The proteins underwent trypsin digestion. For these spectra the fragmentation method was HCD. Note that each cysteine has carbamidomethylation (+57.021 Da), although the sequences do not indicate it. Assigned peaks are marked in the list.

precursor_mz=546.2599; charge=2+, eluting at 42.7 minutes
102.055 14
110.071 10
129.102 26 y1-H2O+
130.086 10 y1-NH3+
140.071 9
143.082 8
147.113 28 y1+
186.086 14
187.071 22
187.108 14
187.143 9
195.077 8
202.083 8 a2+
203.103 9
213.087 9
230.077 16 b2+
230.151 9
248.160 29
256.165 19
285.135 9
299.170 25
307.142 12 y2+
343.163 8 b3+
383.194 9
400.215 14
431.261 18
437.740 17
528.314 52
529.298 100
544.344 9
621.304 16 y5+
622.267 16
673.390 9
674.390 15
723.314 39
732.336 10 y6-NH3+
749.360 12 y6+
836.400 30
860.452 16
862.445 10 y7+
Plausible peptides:
* NDLQSNICK: firm, 99%
Theoretical neutral mass: 1090.5077 Da
Cleavages seen: 5 of 8
Neutral mass: 1090.505 Da
Order taken from the database: N1-D2, S5-I7